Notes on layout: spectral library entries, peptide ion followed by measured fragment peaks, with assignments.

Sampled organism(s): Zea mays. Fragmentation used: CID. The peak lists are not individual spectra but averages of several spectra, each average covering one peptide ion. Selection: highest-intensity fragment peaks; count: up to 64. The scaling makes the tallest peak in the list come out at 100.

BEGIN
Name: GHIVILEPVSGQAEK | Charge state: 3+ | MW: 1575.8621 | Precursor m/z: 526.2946
mz,RelativeIntensity,Annotation
308.168,11,b3
379.239,6,a4
407.230,32,b4
408.210,35,y8 2+
421.250,7,
492.318,10,a5
515.236,4,y5-NH3
520.314,58,b5
532.264,15,y5
536.269,4,
540.271,7,int. PVSGQA
601.280,7,y6-H2O
605.405,7,a6
619.295,100,y6
633.398,52,b6
649.357,14,
670.312,5,
718.362,40,y7
734.440,8,a7
762.439,78,b7
815.413,94,y8
926.446,6,y9-H2O
927.448,6,y9-H2O iso1
END
Certainty: 99%

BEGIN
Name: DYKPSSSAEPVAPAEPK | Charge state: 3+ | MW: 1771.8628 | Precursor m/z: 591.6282
mz,RelativeIntensity,Annotation
244.161,15,y2
251.098,10,a2
355.189,7,y3-H2O
369.169,10,int. APAE
404.724,26,y8 2+
407.184,4,b3
412.174,6,
430.184,6,int. PSSSA
444.234,10,y4
478.221,7,
483.205,5,b9 2+
537.293,7,
541.288,63,y5
558.277,7,
566.289,14,
612.325,71,y6
659.322,4,
660.287,9,b6-H2O
678.294,9,b6
687.317,19,
711.392,30,y7
747.320,24,b7-H2O
749.334,7,
765.330,24,b7
774.399,9,
808.442,100,y8
818.355,11,b8-H2O
836.369,38,b8
854.464,22,
919.474,6,y9-H2O
937.407,5,a9
938.484,9,
947.397,10,b9-H2O
955.383,12,
965.404,49,b9
980.533,5,
END
Certainty: 99%

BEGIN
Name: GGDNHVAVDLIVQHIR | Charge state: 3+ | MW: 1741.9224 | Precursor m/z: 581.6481
mz,RelativeIntensity,Annotation
288.197,6,y2
326.691,6,y5 2+
383.234,6,y6 2+
425.255,22,y3
433.185,6,b9 2+
453.177,7,a5
472.698,6,
481.172,10,b5
489.728,5,b10 2+
529.249,7,
535.301,4,y4-H2O
536.285,9,y4-NH3
552.244,8,
553.312,59,y4
554.262,14,
575.968,5,p-NH3 3+
603.797,17,
635.352,10,y5-NH3
651.275,23,b7
652.380,100,y5
653.330,11,
741.361,5,
746.364,10,
748.433,5,y6-NH3
750.342,16,b8
765.462,35,y6
790.286,7,
848.344,6,b9-NH3
865.367,59,b9
878.545,7,y7
903.362,4,
950.454,8,a10
961.435,5,
978.451,46,b10
993.570,7,y8
1091.534,12,b11
END
Certainty: 99%